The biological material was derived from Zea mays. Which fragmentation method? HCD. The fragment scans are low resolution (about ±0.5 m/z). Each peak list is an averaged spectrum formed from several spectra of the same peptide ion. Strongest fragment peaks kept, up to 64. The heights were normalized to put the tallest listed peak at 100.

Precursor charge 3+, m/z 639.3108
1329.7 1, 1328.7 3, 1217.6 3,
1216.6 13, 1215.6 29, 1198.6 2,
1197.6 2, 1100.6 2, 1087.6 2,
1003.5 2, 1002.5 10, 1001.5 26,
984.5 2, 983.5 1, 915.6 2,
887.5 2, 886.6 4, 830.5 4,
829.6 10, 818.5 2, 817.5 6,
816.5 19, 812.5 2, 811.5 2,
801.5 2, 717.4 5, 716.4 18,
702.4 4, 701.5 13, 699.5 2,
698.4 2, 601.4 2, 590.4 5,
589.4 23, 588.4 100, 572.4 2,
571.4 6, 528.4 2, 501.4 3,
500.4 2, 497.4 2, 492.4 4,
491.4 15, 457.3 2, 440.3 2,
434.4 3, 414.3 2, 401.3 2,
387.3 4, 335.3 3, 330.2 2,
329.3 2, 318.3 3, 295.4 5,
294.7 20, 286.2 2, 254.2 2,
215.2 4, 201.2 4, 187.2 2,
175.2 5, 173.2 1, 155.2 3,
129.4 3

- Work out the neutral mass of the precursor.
  Result 1914.911 Da; calc: (m/z − 1.00728) × 3.

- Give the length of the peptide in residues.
  The peptide has 18 residues.

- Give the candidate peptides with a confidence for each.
  * KAEQGSDIGDVDIPGVC(+57.02)R, firm, 99%

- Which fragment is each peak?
  y1	175.2
y5++	294.7
y2-NH3	318.3
b3	329.3
y2	335.3
y3	434.4
b4	457.3
y4	491.4
b5-NH3	497.4
b10++	501.4
y5-NH3	571.4
y5-NH3 13C	572.4
y5	588.4
y5 13C	589.4
b6	601.4
y6	701.5
y6 13C	702.4
b7	716.4
b7 13C	717.4
y7	816.5
y7 13C	817.5
b8	829.6
b8 13C	830.5
b9	886.6
b9 13C	887.5
y8	915.6
b10	1001.5
b10 13C	1002.5
y10	1087.6
b11	1100.6
b12	1215.6
b12 13C	1216.6
b13	1328.7
b13 13C	1329.7

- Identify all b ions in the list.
  b3, b4, b6, b7, b8, b9, b10, b11, b12 and b13.

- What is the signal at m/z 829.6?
  The ion observed at m/z 829.6 is b8. It represents the first 8 residues (KAEQGSDI), charge 1+.